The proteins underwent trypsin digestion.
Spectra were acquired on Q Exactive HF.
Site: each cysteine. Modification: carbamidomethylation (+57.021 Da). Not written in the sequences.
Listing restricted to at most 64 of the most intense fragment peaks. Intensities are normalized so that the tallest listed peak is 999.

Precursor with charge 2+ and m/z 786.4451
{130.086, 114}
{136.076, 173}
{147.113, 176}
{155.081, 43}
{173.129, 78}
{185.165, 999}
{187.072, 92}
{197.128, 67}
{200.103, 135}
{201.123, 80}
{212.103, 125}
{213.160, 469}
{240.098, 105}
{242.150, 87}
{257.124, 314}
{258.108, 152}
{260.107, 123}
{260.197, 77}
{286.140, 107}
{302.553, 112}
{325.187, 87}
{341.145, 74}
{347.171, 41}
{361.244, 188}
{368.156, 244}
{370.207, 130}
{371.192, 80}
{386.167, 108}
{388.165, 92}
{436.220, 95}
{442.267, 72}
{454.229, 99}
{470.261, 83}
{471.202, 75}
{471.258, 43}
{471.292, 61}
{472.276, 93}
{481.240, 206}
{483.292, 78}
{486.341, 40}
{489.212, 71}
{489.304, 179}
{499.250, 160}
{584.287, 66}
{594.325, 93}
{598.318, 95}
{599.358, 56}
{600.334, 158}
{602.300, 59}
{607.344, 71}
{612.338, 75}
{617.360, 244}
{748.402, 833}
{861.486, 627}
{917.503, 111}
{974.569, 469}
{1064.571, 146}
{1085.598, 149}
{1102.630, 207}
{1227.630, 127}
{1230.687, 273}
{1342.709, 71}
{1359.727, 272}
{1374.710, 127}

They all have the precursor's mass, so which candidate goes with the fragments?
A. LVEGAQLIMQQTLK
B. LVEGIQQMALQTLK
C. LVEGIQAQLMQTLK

A. Counting the matched b and y ions gives 14 for A, 7 for B and 8 for C.

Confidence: 0.99
Assignments: 130.086 -> y1-17, 147.113 -> y1, 185.165 -> a2, 187.072 -> internal-EG, 200.103 -> internal-AQ, 213.160 -> b2, 240.098 -> internal-EGA-18, 242.150 -> internal-QL, 257.124 -> internal-QQ, 258.108 -> internal-EGA, 260.107 -> internal-MQ, 260.197 -> y2, 286.140 -> internal-VEG, 361.244 -> y3, 370.207 -> internal-GAQL, 386.167 -> internal-EGAQ, 388.165 -> internal-MQQ, 442.267 -> a5, 470.261 -> b5, 471.258 -> internal-QQTL, 471.292 -> y4-18, 472.276 -> y4-17, 489.212 -> internal-MQQT, 489.304 -> y4, 598.318 -> b6, 600.334 -> y5-17, 617.360 -> y5, 748.402 -> y6, 861.486 -> y7, 974.569 -> y8, 1085.598 -> y9-17, 1102.630 -> y9, 1230.687 -> y11, 1342.709 -> y12-17, 1359.727 -> y12